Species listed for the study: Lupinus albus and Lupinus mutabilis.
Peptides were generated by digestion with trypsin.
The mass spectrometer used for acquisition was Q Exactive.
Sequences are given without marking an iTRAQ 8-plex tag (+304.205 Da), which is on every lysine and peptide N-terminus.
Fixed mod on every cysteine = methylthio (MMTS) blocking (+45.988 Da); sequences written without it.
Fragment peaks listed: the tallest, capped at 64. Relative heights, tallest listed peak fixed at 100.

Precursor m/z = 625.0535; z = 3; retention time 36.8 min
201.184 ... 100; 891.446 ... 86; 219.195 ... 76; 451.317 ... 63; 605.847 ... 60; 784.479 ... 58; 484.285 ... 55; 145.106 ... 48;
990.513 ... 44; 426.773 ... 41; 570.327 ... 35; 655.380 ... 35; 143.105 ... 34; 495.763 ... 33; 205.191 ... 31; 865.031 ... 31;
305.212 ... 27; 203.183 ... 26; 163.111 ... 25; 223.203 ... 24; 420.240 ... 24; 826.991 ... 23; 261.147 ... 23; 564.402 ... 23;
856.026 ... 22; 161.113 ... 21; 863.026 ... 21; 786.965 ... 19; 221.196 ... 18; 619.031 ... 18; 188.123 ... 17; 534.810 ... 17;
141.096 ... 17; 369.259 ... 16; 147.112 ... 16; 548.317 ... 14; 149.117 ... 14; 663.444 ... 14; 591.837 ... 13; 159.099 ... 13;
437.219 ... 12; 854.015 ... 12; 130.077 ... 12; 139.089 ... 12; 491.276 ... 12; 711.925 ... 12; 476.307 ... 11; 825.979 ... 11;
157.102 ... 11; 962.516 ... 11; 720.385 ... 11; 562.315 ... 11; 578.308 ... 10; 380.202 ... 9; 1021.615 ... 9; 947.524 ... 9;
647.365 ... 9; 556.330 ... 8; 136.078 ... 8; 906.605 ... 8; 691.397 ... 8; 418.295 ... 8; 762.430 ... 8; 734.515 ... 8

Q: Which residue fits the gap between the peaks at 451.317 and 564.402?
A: Subtraction gives 113.085, which matches the residue mass of leucine or isoleucine (L/I) (113.084).

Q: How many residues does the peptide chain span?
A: Residue count: 9.

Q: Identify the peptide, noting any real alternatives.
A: KDDTAAVLK
Confidence in the match: 99%
Other contenders: nothing close

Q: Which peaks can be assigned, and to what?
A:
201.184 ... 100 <none>; 891.446 ... 86 <none>; 219.195 ... 76 <none>; 451.317 ... 63 <y1>; 605.847 ... 60 <b6(2+)>; 784.479 ... 58 <none>; 484.285 ... 55 <b3(2+)>; 145.106 ... 48 <none>;
990.513 ... 44 <none>; 426.773 ... 41 <b2(2+)>; 570.327 ... 35 <b5(2+)>; 655.380 ... 35 <b7(2+)>; 143.105 ... 34 <none>; 495.763 ... 33 <none>; 205.191 ... 31 <none>; 865.031 ... 31 <none>;
305.212 ... 27 <cleaved tag>; 203.183 ... 26 <none>; 163.111 ... 25 <none>; 223.203 ... 24 <none>; 420.240 ... 24 <none>; 826.991 ... 23 <none>; 261.147 ... 23 <none>; 564.402 ... 23 <y2>;
856.026 ... 22 <none>; 161.113 ... 21 <none>; 863.026 ... 21 <none>; 786.965 ... 19 <none>; 221.196 ... 18 <none>; 619.031 ... 18 <none>; 188.123 ... 17 <none>; 534.810 ... 17 <b4(2+)>;
141.096 ... 17 <none>; 369.259 ... 16 <b1(2+)>; 147.112 ... 16 <none>; 548.317 ... 14 <none>; 149.117 ... 14 <none>; 663.444 ... 14 <none>; 591.837 ... 13 <none>; 159.099 ... 13 <none>;
437.219 ... 12 <none>; 854.015 ... 12 <none>; 130.077 ... 12 <none>; 139.089 ... 12 <none>; 491.276 ... 12 <none>; 711.925 ... 12 <b8(2+)>; 476.307 ... 11 <none>; 825.979 ... 11 <none>;
157.102 ... 11 <none>; 962.516 ... 11 <none>; 720.385 ... 11 <none>; 562.315 ... 11 <none>; 578.308 ... 10 <none>; 380.202 ... 9 <none>; 1021.615 ... 9 <y7>; 947.524 ... 9 <none>;
647.365 ... 9 <none>; 556.330 ... 8 <none>; 136.078 ... 8 <none>; 906.605 ... 8 <none>; 691.397 ... 8 <none>; 418.295 ... 8 <none>; 762.430 ... 8 <none>; 734.515 ... 8 <y4>

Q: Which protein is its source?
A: adenylate kinase (Lalb_Chr11g0069661, A0A6A4PRP0, Lupinus albus), residues 234 to 242; number of other genes with the same peptide: 5.